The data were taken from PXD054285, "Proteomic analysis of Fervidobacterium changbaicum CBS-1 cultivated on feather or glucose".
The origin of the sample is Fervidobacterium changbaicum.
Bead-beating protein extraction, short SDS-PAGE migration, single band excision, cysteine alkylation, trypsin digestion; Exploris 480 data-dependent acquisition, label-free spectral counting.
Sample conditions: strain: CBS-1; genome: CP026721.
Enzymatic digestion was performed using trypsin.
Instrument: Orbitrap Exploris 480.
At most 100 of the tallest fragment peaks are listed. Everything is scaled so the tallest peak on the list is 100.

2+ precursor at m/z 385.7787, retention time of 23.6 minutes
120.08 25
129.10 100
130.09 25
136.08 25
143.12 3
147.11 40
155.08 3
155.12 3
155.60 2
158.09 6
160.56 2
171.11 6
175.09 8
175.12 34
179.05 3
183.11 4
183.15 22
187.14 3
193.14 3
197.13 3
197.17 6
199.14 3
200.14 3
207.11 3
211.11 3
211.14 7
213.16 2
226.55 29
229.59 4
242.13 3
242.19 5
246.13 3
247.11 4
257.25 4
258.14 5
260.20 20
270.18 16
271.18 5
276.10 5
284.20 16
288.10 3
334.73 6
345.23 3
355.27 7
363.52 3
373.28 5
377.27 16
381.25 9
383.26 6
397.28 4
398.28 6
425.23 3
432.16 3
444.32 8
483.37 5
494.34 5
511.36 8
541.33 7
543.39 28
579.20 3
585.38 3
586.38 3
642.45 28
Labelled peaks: 129.10 [y1-H2O]; 130.09 [y1-NH3]; 147.11 [y1]; 211.14 [b2-NH3]; 242.19 [y2-H2O]; 260.20 [y2]; 270.18 [internal VVA]; 284.20 [internal VAI]; 355.27 [y3-H2O]; 373.28 [y3]; 377.27 [precursor-NH3²⁺]; 381.25 [b4-NH3]; 397.28 [internal VAIL]; 398.28 [b4]; 444.32 [y4]; 511.36 [b5]; 543.39 [y5]; 642.45 [y6]
Call: KVVAILK
ID confidence: secure, 99%
Theoretical neutral mass: 769.5426 Da
Bond coverage: 6 of 6
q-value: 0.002
Observed mass: 769.543 Da
Specificity: one end was not made by the enzyme